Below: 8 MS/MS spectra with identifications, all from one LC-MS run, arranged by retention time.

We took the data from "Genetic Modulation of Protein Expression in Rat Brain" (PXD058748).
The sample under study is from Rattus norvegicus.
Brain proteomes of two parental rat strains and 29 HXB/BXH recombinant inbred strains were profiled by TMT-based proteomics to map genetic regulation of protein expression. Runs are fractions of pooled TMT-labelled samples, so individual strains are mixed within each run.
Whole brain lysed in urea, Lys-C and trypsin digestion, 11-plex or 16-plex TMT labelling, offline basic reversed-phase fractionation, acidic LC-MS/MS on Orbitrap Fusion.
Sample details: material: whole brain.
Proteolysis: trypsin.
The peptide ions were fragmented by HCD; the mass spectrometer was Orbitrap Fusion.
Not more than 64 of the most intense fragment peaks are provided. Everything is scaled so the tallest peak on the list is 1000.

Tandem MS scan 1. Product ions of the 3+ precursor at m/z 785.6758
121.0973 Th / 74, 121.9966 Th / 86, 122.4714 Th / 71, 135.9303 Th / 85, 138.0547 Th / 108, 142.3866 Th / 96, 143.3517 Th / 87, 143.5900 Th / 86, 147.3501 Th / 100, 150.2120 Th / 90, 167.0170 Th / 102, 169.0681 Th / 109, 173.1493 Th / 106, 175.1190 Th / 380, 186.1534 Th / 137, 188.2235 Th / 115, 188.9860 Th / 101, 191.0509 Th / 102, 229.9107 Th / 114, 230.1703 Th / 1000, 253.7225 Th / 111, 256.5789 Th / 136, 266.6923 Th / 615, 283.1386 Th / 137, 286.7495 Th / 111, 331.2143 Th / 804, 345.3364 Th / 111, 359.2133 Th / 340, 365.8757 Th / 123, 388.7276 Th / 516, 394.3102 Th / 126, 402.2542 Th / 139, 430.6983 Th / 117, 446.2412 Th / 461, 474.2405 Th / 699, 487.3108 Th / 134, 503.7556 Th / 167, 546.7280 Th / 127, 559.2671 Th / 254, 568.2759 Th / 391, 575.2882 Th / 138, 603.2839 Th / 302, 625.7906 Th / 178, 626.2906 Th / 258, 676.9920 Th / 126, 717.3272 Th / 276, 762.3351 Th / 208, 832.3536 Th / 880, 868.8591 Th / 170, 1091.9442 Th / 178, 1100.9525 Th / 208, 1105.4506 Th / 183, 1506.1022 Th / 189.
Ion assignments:
y1	175.1190
y2 2+	266.6923
y3 2+	331.2143
y4 2+	388.7276
y5 2+	446.2412
y6 2+	503.7556
y7 2+	568.2759
y8 2+	625.7906
y11 2+	762.3351
b1	359.2133
b2	474.2405
b3	603.2839
b4	717.3272
b5	832.3536
b8	1105.4506
y7-H2O 2+	559.2671
a3	575.2882
int EK[TMT6plex]	487.3108
cleaved tag	230.1703
y8 2+ 13C	626.2906
Peptide: [TMT6plex]-EDENDASDDEDDDEK[TMT6plex]R (very high, 99%)
Molecular formula: C86[13C]8H145N23[15N]2O45
Calculated monoisotopic mass: 2354.0035 Da
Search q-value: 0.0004
Neutral mass: 2354.006 Da

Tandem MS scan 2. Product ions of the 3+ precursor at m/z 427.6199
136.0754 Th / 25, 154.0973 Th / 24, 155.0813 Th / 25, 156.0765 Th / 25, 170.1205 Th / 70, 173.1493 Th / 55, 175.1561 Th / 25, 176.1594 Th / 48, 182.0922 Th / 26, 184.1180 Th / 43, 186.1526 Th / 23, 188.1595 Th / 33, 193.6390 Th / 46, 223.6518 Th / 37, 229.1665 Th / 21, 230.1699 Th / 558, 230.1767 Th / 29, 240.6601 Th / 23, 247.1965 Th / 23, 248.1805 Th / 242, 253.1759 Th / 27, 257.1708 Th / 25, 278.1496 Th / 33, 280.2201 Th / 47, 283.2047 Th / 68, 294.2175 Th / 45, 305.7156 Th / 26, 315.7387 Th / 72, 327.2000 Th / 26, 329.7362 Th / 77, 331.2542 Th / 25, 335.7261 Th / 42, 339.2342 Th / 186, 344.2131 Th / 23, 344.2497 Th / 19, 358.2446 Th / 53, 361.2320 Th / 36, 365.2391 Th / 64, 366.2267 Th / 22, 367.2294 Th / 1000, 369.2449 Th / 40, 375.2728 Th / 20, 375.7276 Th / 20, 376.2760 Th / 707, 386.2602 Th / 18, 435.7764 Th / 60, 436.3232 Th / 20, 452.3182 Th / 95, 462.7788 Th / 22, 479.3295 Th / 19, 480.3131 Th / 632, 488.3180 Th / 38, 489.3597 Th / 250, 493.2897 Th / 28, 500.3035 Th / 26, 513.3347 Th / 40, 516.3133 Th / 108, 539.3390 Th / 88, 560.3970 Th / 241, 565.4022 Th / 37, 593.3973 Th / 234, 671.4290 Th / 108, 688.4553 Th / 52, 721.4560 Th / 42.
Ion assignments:
y1	376.2760
y2	489.3597
y3	560.3970
y4	688.4553
b1	367.2294
b1 2+	184.1180
b2	480.3131
b2 2+	240.6601
b3	593.3973
b4	721.4560
b4 2+	361.2320
y4-NH3	671.4290
a1	339.2342
a2	452.3182
a3	565.4022
cleaved tag	230.1699
Peptide: [TMT6plex]-HLLQAIK[TMT6plex] (very high, 99%)
Molecular formula: C54[13C]8H107N13[15N]2O13
Calculated monoisotopic mass: 1279.8382 Da
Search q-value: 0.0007
Neutral mass: 1279.838 Da

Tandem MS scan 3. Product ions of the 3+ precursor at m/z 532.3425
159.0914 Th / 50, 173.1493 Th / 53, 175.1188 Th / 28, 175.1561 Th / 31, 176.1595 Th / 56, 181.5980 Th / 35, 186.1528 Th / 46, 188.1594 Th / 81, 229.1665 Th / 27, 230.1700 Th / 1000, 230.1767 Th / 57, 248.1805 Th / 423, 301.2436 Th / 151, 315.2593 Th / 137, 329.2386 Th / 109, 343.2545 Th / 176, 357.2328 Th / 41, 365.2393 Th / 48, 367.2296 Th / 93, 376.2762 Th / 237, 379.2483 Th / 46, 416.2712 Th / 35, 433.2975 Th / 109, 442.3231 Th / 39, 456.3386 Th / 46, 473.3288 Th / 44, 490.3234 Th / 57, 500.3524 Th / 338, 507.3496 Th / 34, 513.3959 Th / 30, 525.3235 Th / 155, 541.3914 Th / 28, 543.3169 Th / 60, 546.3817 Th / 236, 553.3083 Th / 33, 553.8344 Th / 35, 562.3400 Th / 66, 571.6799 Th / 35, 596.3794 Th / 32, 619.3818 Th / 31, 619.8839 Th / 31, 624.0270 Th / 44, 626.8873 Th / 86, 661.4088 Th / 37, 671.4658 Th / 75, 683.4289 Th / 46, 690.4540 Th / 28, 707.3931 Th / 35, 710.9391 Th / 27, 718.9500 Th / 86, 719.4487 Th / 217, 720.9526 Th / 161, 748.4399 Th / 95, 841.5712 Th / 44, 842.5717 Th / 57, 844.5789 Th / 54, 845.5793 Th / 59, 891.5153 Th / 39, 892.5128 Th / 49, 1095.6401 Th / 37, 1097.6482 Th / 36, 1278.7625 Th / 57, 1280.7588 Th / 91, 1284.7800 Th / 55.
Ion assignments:
y1	376.2762
y3	546.3817
y4	661.4088
y5	748.4399
y7 2+	626.8873
b1	343.2545
b2	490.3234
b5 2+	525.3235
b6 2+	553.8344
a1	315.2593
int FK[TMT6plex]SD	707.3931
cleaved tag	230.1700
Peptide: [TMT6plex]-IFK[TMT6plex]SDGLK[TMT6plex] (very high, 99%)
Molecular formula: C66[13C]12H130N13[15N]3O18
Calculated monoisotopic mass: 1594.0063 Da
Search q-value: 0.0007
Neutral mass: 1594.006 Da

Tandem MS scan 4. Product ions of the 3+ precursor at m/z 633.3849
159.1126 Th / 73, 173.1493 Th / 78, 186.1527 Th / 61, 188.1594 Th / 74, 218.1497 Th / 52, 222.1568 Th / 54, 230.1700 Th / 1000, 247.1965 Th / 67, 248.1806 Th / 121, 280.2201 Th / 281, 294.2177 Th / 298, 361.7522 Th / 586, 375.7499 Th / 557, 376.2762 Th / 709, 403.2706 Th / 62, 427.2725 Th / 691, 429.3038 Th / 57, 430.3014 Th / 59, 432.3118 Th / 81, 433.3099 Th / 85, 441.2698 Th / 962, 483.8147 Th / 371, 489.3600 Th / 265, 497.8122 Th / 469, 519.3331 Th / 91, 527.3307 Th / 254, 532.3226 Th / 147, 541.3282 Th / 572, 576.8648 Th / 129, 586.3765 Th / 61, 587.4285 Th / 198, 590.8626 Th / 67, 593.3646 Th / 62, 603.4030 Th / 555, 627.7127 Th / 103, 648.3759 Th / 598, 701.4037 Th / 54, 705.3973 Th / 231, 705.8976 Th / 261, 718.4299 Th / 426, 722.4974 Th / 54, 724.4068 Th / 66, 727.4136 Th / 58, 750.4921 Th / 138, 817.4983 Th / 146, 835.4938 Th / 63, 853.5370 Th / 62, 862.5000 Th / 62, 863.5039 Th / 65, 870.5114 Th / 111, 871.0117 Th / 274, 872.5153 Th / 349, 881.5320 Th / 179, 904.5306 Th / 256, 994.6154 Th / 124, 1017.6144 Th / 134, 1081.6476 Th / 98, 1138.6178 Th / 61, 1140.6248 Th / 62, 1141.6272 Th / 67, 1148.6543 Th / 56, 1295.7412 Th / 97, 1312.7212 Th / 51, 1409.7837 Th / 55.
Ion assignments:
y1	376.2762
y2	489.3600
y3	603.4030
y4	718.4299
y5	817.4983
y6	904.5306
y7	1017.6144
y8	1148.6543
b1	587.4285
b1 2+	294.2177
b2	750.4921
b2 2+	375.7499
b3	881.5320
b3 2+	441.2698
b4	994.6154
b4 2+	497.8122
b5	1081.6476
b5 2+	541.3282
b6 2+	590.8626
b7	1295.7412
b7 2+	648.3759
b8	1409.7837
b8 2+	705.3973
y3-NH3	586.3765
y4-NH3	701.4037
b5-H2O 2+	532.3226
a2	722.4974
a3	853.5370
p-NH3 3+	627.7127
cleaved tag	230.1700
b8 2+ 13C	705.8976
Peptide: [TMT6plex]-K[TMT6plex]YMLSVDNLK[TMT6plex] (very high, 99%)
Molecular formula: C78[13C]12H151N16[15N]3O22S
Calculated monoisotopic mass: 1897.1315 Da
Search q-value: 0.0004
Neutral mass: 1897.133 Da

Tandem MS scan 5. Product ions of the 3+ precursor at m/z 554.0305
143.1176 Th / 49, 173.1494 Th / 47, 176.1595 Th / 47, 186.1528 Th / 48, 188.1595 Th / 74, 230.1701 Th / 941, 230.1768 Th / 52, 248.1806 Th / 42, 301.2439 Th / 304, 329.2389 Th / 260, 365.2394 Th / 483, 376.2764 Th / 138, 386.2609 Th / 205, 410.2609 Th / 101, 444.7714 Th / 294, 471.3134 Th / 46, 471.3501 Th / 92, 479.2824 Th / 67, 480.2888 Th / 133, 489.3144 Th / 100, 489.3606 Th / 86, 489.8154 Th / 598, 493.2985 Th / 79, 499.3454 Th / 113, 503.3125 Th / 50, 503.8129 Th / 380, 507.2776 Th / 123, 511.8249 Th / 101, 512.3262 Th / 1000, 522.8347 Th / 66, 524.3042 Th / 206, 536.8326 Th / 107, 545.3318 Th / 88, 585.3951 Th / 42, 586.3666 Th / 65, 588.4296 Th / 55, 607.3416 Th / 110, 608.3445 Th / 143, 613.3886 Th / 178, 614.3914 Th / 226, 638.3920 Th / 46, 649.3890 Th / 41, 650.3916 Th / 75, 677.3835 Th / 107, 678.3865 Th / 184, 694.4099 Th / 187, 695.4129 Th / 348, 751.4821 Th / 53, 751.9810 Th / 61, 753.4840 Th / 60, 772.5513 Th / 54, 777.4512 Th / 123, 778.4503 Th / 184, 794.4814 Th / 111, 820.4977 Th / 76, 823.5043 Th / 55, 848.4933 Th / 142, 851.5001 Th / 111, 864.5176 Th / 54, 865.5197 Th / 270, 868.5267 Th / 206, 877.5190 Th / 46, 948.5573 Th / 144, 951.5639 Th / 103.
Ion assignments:
y1	376.2764
y2	489.3606
y3	588.4296
y5	772.5513
b3 2+	444.7714
b4 2+	480.2888
b5 2+	536.8326
b6 2+	586.3666
y2-H2O	471.3501
cleaved tag	230.1701
Peptide: [TMT6plex]-K[TMT6plex]WDALVIK[TMT6plex] (high, 90%)
Molecular formula: C71[13C]12H137N14[15N]3O17
Calculated monoisotopic mass: 1659.0692 Da
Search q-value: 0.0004
Neutral mass: 1659.070 Da

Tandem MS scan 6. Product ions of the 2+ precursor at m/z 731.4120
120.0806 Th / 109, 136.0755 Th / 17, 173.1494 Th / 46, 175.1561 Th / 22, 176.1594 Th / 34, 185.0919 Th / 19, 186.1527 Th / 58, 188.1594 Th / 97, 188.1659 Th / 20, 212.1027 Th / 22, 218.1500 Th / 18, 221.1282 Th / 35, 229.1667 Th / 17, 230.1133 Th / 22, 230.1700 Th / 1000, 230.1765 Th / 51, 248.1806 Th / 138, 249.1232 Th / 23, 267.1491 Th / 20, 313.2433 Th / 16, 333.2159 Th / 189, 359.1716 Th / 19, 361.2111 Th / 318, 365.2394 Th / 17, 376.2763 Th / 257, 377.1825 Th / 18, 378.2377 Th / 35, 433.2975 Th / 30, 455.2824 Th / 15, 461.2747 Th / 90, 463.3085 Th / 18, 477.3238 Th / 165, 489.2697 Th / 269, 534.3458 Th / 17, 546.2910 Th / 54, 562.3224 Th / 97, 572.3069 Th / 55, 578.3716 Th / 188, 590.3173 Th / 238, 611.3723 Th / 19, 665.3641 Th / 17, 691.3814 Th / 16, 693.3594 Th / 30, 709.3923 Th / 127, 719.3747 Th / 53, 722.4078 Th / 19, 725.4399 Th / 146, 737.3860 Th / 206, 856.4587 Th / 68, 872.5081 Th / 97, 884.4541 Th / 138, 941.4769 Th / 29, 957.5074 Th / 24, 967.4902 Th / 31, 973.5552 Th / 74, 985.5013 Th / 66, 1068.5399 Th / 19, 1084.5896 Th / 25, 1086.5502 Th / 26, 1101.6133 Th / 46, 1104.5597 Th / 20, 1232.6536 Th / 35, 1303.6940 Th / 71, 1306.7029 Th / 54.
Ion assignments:
y1	376.2763
y2	477.3238
y3	578.3716
y4	725.4399
y5	872.5081
y6	973.5552
y7	1101.6133
b1	361.2111
b2	489.2697
b3	590.3173
b4	737.3860
b5	884.4541
b6	985.5013
b7	1086.5502
y7-NH3	1084.5896
b3-H2O	572.3069
b4-H2O	719.3747
b6-H2O	967.4902
b7-H2O	1068.5399
a1	333.2159
a2	461.2747
a3	562.3224
a4	709.3923
a5	856.4587
a6	957.5074
p-H2O 2+	722.4078
int QT-H2O	212.1027
int TF-CO	221.1282
int QT	230.1133
int TF	249.1232
int QTF-H2O	359.1716
int QTF	377.1825
immonium F	120.0806
cleaved tag	230.1700
Peptide: [TMT6plex]-MQTFFTTK[TMT6plex] (very high, 99%)
Molecular formula: C62[13C]8H110N12[15N]2O17S
Calculated monoisotopic mass: 1460.8103 Da
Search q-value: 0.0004
Neutral mass: 1460.809 Da

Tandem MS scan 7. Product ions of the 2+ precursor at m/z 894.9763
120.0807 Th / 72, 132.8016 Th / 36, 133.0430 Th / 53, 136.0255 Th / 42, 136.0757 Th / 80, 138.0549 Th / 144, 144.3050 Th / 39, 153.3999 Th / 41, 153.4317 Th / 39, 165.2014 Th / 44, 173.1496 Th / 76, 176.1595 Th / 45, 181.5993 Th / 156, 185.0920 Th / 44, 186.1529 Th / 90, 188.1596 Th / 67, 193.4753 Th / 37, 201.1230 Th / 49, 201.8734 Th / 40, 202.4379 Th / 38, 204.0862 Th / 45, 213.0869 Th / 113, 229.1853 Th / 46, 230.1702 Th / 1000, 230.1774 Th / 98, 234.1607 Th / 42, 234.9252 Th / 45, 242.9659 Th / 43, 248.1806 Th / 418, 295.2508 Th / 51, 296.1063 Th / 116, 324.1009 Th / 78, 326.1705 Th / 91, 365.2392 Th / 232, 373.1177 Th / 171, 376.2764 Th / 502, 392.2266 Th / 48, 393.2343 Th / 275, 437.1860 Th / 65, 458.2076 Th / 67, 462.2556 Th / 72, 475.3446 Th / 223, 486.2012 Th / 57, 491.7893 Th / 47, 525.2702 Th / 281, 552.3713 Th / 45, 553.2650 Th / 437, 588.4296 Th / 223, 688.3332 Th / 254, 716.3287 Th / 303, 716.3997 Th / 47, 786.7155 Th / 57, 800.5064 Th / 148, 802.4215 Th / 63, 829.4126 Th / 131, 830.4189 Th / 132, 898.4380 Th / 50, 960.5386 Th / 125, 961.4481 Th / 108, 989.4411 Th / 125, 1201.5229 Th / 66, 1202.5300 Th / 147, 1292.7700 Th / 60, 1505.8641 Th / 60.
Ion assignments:
y1	376.2764
y2	475.3446
y3	588.4296
y5	800.5064
y6	960.5386
b1	393.2343
b2	553.2650
b3	716.3287
b4	829.4126
b5	989.4411
b7	1201.5229
a1	365.2392
a2	525.2702
a3	688.3332
a5	961.4481
int PD-CO	185.0920
int PD	213.0869
int C[Carbamidomethyl]Y-CO	296.1063
int C[Carbamidomethyl]Y	324.1009
int PDI	326.1705
int C[Carbamidomethyl]PD	373.1177
int C[Carbamidomethyl]YI	437.1860
int IC[Carbamidomethyl]PD	486.2012
immonium C(cam)	133.0430
immonium Y	136.0757
cleaved tag	230.1702
b4 13C	830.4189
Peptide: [TMT6plex]-YC[Carbamidomethyl]YIC[Carbamidomethyl]PDIVK[TMT6plex] (very high, 99%)
Molecular formula: C76[13C]8H131N15[15N]2O21S2
Calculated monoisotopic mass: 1787.9356 Da
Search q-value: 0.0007
Neutral mass: 1787.938 Da

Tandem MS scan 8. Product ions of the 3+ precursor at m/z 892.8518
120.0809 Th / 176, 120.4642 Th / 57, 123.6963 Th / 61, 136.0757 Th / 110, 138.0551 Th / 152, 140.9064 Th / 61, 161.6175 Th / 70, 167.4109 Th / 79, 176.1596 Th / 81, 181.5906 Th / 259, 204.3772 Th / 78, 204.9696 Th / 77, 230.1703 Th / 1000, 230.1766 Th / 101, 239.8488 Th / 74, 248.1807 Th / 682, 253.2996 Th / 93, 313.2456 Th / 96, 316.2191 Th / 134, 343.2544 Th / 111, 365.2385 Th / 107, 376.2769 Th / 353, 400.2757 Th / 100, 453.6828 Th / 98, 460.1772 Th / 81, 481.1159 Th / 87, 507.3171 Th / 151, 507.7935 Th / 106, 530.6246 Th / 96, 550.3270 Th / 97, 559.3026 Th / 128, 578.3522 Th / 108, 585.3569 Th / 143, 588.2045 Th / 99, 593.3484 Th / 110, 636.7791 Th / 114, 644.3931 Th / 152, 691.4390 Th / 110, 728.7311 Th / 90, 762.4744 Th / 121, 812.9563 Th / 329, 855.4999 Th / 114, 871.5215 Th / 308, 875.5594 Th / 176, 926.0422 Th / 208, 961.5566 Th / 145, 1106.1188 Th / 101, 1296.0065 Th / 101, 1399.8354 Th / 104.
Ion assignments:
y1	376.2769
y2	507.3171
y3	578.3522
y4	691.4390
y5	762.4744
y6	875.5594
b3	559.3026
a1	316.2191
p-CH4SO 3+	871.5215
cleaved tag	230.1703
Peptide: [TMT6plex]-NNTLM[Oxidation]GK[TMT6plex]PTEGALIALAMK[TMT6plex] (high, 90%)
Molecular formula: C109[13C]12H209N26[15N]3O33S2
Calculated monoisotopic mass: 2675.5323 Da
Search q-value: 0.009
Neutral mass: 2675.534 Da